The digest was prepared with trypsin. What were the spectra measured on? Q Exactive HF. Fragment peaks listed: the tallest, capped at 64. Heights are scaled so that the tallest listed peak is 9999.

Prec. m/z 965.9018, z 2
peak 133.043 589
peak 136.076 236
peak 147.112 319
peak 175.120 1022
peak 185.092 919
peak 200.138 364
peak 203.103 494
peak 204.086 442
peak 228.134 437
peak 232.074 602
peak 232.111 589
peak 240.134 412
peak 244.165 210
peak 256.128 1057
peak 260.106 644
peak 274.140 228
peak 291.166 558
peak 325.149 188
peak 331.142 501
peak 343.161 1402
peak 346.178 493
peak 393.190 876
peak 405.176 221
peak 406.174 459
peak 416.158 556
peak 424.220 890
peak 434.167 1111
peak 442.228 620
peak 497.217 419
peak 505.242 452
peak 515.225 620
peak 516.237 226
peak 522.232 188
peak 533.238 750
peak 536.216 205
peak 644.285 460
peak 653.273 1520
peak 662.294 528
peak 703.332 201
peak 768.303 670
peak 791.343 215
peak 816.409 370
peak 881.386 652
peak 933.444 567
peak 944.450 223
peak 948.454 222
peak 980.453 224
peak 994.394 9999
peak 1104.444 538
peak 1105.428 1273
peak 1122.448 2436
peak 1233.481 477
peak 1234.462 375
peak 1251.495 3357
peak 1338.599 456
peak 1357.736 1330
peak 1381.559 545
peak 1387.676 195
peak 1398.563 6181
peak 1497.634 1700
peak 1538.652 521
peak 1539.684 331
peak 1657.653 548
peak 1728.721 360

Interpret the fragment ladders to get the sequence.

The precursor's neutral mass is 1929.789 Da, given m/z 965.9018 and charge 2+.

From the C-terminus, the y series, with water plus one proton (19.018) as its origin:
y1 175.120: +156.102 = R
y3 393.190: +218.070 = a mass that would fit A + M(+15.99), or M + S
y4 522.232: +129.042 = E
y5 653.273: +131.041 = M
y6 768.303: +115.030 = D
y8 994.394: +226.091 = a mass that would fit E + P
y9 1122.448: +128.054 = Q
y10 1251.495: +129.047 = E
y11 1398.563: +147.068 = F
y12 1497.634: +99.071 = V
y13 1657.653: +160.019 = C(+57.02)
Interval from the last y ion to the full peptide (MH+): 273.14 = a stretch of undetermined residues

b series | from N-terminus | start H+ (1.007):
b2 203.103: +202.096 = a mass that would fit A + M, or T + T
b3 274.140: +71.037 = A
b4 434.167: +160.027 = C(+57.02)
b5 533.238: +99.071 = V

Result: [202.096]AC(cam)VFEQ[226.091]DME[218.070]R, incomplete where a mass is shown.

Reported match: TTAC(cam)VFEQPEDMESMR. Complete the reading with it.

- TT: calculated 202.095, observed 202.096
- PE: calculated 226.095, observed 226.091
- SM: calculated 218.073, observed 218.070
The peptide's calculated mass is 1929.791 Da.

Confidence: 99%
Annotation:
immonium C(cam): 133.043
y1: 175.120
b2-H2O: 185.092
b2: 203.103
internal AC(cam): 232.074
internal C(cam)V-CO: 232.111
b3-H2O: 256.128
internal C(cam)V: 260.106
b3: 274.140
internal AC(cam)V: 331.142
y3: 393.190
internal FEQ: 405.176
a4: 406.174
b4-H2O: 416.158
b4: 434.167
a5: 505.242
b5-H2O: 515.225
y4: 522.232
b5: 533.238
internal C(cam)VFE: 536.216
y5: 653.273
b6-H2O: 662.294
y6: 768.303
b7-H2O: 791.343
y8: 994.394
y9-H2O: 1104.444
y9-NH3: 1105.428
y9: 1122.448
y10-H2O: 1233.481
y10-NH3: 1234.462
y10: 1251.495
y11: 1398.563
y12: 1497.634
y13: 1657.653